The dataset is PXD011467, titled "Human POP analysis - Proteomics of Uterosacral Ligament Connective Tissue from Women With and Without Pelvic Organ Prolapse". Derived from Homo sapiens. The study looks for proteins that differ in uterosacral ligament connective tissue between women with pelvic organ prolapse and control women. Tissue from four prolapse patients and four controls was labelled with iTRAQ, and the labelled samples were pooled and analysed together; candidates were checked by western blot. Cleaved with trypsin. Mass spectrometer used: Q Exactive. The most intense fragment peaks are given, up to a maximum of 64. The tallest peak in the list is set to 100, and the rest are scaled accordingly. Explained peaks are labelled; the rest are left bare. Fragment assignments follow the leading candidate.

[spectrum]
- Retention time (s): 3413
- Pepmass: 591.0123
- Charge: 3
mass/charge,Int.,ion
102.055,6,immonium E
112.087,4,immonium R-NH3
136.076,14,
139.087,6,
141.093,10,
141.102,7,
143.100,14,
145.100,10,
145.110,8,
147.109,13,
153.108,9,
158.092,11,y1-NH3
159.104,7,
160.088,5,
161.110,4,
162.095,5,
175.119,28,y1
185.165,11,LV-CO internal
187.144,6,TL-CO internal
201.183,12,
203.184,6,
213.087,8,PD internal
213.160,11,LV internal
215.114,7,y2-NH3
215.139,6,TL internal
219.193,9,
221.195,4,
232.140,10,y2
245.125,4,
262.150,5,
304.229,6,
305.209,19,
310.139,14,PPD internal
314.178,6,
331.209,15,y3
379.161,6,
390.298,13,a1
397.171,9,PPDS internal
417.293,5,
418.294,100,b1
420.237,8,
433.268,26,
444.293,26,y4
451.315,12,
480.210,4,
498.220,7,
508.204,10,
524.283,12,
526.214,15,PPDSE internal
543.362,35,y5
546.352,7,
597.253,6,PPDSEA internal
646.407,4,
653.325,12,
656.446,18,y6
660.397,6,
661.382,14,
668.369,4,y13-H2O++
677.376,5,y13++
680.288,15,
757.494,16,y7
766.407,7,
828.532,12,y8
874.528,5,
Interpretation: [iTRAQ8plex]-IPPDSEATLVLVGR [0.99]
Mods: an iTRAQ 8-plex tag on the N-terminus | Formula: C72[13C]7H135N20[15N]O24 | Calculated mass: 1770.0194 Da | Bonds covered: 9 of 13 | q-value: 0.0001 | Protein: Band 3 anion transport protein (SLC4A1, P02730) | Position in protein: 220-233 | Protein's organism: Homo sapiens | Neutral mass: 1770.015 Da | Order taken from the database: P2-E6
Probably co-isolated: [iTRAQ8plex]-QINVGNALEYVSR/3 at m/z 589.66, with y2 262.150; y4 524.283; b2 546.352; y5 653.325; b3 660.397; y6 766.407